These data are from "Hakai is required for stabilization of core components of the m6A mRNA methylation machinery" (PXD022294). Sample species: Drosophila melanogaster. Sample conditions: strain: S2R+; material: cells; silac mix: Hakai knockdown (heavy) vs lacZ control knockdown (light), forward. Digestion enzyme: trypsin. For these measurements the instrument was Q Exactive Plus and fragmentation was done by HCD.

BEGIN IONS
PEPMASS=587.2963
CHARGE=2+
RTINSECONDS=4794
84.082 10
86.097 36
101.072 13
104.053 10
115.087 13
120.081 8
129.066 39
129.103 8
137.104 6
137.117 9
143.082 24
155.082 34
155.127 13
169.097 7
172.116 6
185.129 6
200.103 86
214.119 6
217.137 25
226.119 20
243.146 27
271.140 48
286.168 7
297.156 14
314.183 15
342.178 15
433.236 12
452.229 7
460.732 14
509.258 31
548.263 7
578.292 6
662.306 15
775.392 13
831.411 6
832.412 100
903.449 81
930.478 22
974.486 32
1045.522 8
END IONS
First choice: GAAAAGLNDFMK(+8) (very strong)
Modified residues: a heavy SILAC label on K12; Calculated mass: 1172.5739 Da; Precursor mass error: +3.5 ppm; Bond coverage: 10 of 11; Protein: Stress-induced-phosphoprotein 1 (Stip1, Q9VPN5); Protein positions: 79-90
Identified fragments:
86.097: imm. L/I
101.072: a2
104.053: imm. M
115.087: internal AA-28
120.081: imm. F
129.066: b2
137.117: y1-18
143.082: internal AA
155.127: y1
200.103: b3
214.119: internal AAA
243.146: a4
271.140: b4
286.168: y2
314.183: a5
342.178: b5
433.236: y3
452.229: y8(2+)
548.263: y4
578.292: parent-18(2+)
662.306: y5
775.392: y6
832.412: y7
903.449: y8
974.486: y9
1045.522: y10